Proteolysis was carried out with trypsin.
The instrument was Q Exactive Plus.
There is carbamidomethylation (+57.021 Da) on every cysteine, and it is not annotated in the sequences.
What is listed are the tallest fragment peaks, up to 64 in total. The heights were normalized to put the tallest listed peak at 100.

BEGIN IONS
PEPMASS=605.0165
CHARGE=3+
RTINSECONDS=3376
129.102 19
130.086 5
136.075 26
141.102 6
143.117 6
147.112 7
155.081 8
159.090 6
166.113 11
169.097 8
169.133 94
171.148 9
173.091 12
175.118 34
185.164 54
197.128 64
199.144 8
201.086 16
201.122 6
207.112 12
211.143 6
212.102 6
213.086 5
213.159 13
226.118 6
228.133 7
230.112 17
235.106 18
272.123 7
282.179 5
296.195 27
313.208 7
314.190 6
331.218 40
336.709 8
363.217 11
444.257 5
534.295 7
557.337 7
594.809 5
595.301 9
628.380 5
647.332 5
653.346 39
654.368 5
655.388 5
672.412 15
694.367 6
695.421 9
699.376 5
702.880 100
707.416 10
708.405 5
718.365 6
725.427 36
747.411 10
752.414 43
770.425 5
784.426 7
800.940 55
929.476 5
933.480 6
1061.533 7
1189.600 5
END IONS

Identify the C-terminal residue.
R, arginine.

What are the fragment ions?
| m/z | ion |
|---|---|
| 175.118 | y(1) +R |
| 331.218 | y(2) +R |
| 166.113 | y(2) 2+ |
| 672.412 | y(5) +LLD |
| 336.709 | y(5) 2+ |
| 653.346 | y(10) 2+ |
| 702.880 | y(11) 2+ +V |
| 752.414 | y(12) 2+ +V |
| 800.940 | y(13) 2+ +P |
| 534.295 | y(13) 3+ |
| 213.159 | b(2) +LV |
| 313.208 | y(2)-H2O |
| 314.190 | y(2)-NH3 |
| 655.388 | y(5)-NH3 |
| 933.480 | y(7)-NH3 |
| 1061.533 | y(8)-NH3 |
| 1189.600 | y(9)-NH3 |
| 594.809 | y(9)-H2O 2+ |
| 595.301 | y(9)-NH3 2+ |
| 694.367 | y(11)-NH3 2+ |
| 185.164 | a(2) |
| 169.133 | int. VP-CO |
| 171.148 | int. VV-CO |
| 197.128 | int. VP |
| 199.144 | int. VV |
| 228.133 | int. VQ |
| 296.195 | int. VPV |
| 136.075 | imm Y |

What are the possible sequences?
LVPVVVQQYDLLDRR (near certain)